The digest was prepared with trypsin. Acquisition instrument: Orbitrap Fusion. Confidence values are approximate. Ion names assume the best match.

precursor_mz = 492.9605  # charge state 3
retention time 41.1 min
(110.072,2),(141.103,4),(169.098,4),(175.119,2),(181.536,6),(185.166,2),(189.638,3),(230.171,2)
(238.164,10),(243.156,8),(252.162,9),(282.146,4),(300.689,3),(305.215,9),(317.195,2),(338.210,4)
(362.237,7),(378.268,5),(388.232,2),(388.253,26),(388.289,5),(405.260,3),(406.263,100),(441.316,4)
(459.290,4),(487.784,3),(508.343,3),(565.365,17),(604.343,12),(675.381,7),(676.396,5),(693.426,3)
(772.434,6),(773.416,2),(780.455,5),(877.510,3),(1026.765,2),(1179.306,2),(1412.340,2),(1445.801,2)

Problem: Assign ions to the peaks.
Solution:
508.343 y2
565.365 y3
693.426 y4
780.455 y5
877.510 y6
487.784 y7²⁺
406.263 b1
676.396 y4-NH3
378.268 a1
282.146 int(PPS)
305.215 tag ion

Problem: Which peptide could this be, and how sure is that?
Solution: [TMTpro]-TPPPSQGK[TMTpro]G
Assignment confidence: very high, 99%
Alternative assignments: none

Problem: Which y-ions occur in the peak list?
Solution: y2, y3, y4, y5, y6 and y7.

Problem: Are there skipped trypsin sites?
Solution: 1 (after K8).